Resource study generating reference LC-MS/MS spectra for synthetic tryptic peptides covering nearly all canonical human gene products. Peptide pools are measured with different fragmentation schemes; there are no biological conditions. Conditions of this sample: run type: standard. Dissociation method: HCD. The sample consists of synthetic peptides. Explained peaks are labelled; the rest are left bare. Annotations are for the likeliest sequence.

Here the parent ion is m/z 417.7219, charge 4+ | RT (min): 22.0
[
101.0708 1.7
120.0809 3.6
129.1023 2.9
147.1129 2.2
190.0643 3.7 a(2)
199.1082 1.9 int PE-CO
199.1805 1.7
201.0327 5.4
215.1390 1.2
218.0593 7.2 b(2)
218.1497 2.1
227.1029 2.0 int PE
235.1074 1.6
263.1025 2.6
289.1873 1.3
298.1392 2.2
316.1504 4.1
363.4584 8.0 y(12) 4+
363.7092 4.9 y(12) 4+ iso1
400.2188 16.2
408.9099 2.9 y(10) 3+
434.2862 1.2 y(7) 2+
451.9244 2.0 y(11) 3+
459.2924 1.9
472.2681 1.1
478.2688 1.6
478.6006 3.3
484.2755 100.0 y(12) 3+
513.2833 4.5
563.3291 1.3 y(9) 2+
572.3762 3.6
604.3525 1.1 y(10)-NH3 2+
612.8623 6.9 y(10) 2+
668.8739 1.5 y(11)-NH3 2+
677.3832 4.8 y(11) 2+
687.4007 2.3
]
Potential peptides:
* GC(+57.02)PEVEERPVARLR - 90%
Elemental formula: C69H118N24O22S
Monoisotopic mass: 1666.8573 Da
Precursor error: +0.7 ppm
Neutral mass: 1666.858 Da